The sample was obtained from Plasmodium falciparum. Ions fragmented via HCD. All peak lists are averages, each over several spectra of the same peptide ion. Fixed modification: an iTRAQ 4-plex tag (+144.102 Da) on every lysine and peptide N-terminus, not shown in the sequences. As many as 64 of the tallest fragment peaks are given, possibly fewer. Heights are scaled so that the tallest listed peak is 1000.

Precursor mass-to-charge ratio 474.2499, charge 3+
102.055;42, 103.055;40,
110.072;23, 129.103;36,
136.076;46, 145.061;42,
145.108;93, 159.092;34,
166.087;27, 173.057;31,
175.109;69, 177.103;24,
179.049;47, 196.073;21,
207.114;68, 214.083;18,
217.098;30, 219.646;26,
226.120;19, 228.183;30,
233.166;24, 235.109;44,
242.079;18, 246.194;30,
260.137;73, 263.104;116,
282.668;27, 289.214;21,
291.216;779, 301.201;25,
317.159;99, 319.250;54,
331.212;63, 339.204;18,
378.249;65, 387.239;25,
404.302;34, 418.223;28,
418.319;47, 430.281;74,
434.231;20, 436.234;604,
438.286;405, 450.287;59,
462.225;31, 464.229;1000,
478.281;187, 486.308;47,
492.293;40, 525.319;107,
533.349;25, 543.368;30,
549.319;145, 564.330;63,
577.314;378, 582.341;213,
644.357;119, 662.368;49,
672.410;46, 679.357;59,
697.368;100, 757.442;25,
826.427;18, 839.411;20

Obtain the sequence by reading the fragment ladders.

For the precursor at m/z 474.2499 in charge state 3+, the neutral mass is 1419.728 Da.

Starting from water plus a proton (19.018), the y series reads from the C-terminus:
y1 291.216: +272.198 = K(+144.10)
y2 438.286: +147.070 = F
y3 525.319: +87.033 = S
y4 582.341: +57.022 = G
y5 697.368: +115.027 = D
Interval from the last y ion to the full peptide (MH+): 723.37 = a stretch of undetermined residues

b ions in order from the N-terminus, measured from a proton (1.007):
b1 260.137: +259.130 = D with the terminal +144.10
b2 317.159: +57.022 = G
b3 464.229: +147.070 = F
b4 577.314: +113.085 = L/I
b6 839.411: +262.097 = a gap consistent with D + F, or M + M

Given the precursor mass, the b ion at 577.314 and the y ion at 697.368 break bonds that are 147.06 apart: F

It matches DGFIFDGSFK, which is 1419.728 Da by calculation. Telling L from I takes more than these masses.

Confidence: 0.99
Fragment annotation: y1 291.216 | y2 438.286 | y2^2 219.646 | y3 525.319 | y4 582.341 | y5 697.368 | b1 260.137 | b2 317.159 | b3 464.229 | b4 577.314 | b6 839.411 | y4-H2O 564.330 | y4-H2O^2 282.668 | y5-H2O 679.357 | y6-H2O 826.427 | a3 436.234 | a4 549.319 | internal GS 145.061 | internal DG 173.057 | internal SF-CO 207.114 | internal SF-H2O 217.098 | internal SF 235.109 | internal FD 263.104 | intact tag 145.108